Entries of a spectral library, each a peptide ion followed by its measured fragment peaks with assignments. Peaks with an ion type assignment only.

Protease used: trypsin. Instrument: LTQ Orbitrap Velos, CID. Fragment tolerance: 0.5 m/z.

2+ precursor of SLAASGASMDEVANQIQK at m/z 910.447
388.3 15 y3
469.2 9 b6-H2O
499.3 8 y4-NH3
516.3 18 y4
540.3 19 b7-H2O
627.3 19 b8-H2O
630.4 75 y5
631.5 10 y5 isotope
645.4 10 b8
701.4 100 y6
702.4 15 y6 isotope
739.6 9 y14^2+
758.4 21 b9-H2O
775.1 31 y15^2+
776.4 12 b9
800.5 35 y7
810.6 32 y16^2+
891.5 34 b10
929.5 31 y8
930.5 8 y8 isotope
1002.5 20 b11-H2O
1020.5 24 b11
1044.6 65 y9
1045.7 23 y9 isotope
1101.5 35 b12-H2O
1102.6 10 b12-H2O isotope
1119.5 49 b12
1120.5 15 b12 isotope
1172.5 27 b13-H2O
1173.6 8 b13-H2O isotope
1175.6 56 y10
1176.6 13 y10 isotope
1190.5 39 b13
1191.6 11 b13 isotope
1262.7 96 y11
1263.7 28 y11 isotope
1304.7 23 b14
1333.7 21 y12
1390.8 35 y13
1391.8 16 y13 isotope
1414.6 9 b15-H2O
1432.7 28 b15
1433.8 9 b15 isotope
1477.8 24 y14
1478.8 11 y14 isotope
1528.7 10 b16-NH3
1545.8 16 b16
1546.8 11 b16 isotope
1673.8 21 b17
1674.9 11 b17 isotope
How sure: 99%

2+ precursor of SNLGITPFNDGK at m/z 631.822
202.1 3 b2
315.2 4 b3
354.1 3 b4-H2O
355.2 5 b4-NH3
372.2 5 b4
457.4 7 a5
467.3 4 b5-H2O
468.3 11 b5-NH3
485.3 24 b5
486.3 2 b5 isotope
531.4 16 y10^2+
568.3 6 b6-H2O
569.4 11 b6-NH3
586.4 13 b6
587.5 2 b6 isotope
623.0 25 precursor-H2O^2+
677.3 44 y6
678.4 6 y6 isotope
760.3 2 y7-H2O
761.3 3 y7-NH3
778.4 100 y7
779.4 14 y7 isotope
891.5 13 y8
892.5 2 y8 isotope
948.5 36 y9
949.5 8 y9 isotope
1061.7 7 y10
1062.7 2 y10 isotope
How sure: 99%